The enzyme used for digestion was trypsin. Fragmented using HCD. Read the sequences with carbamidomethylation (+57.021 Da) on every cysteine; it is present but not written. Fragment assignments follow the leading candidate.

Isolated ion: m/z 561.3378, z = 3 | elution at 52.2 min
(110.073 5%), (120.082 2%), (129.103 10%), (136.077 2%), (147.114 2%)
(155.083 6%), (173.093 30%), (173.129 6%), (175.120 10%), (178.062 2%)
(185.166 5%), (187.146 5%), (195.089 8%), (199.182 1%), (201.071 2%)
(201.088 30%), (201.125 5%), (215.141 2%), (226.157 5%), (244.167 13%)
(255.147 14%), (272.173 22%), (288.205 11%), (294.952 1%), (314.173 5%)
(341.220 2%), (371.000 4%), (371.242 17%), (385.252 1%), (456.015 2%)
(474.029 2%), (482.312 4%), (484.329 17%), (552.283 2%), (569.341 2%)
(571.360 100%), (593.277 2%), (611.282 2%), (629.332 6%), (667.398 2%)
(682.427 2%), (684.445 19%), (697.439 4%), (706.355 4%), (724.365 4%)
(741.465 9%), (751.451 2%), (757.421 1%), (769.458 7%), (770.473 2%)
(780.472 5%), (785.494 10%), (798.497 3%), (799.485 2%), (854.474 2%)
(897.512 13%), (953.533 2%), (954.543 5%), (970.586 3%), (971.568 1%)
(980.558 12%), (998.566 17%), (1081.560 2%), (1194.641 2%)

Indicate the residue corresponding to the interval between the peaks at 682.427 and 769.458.
gap=87.031; residue=serine (S); residue mass=87.032

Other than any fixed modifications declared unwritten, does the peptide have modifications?
No.

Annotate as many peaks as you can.
175.120: y1; 272.173: y2; 371.242: y3; 484.329: y4; 571.360: y5; 684.445: y6; 785.494: y7; 741.465: y13 2+; 201.088: b2; 314.173: b3; 569.341: b5; 682.427: b6; 769.458: b7; 897.512: b8; 998.566: b9; 255.147: y2-NH3; 751.451: b7-H2O; 980.558: b9-H2O; 173.093: a2; 173.129: LS-CO internal; 187.146: TL-CO internal; 201.125: LS internal; 215.141: TL internal

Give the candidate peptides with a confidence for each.
- AELVRLSQTLSLVPR: 99%

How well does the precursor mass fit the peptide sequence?
The expected m/z is 561.3368, making the error +1.7 ppm.

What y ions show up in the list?
y1, y2, y3, y4, y5, y6, y7 and y13.

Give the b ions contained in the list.
b2, b3, b5, b6, b7, b8 and b9.

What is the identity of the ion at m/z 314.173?
mz=314.173; ion=b3; description=the first 3 residues (AEL), charge 1+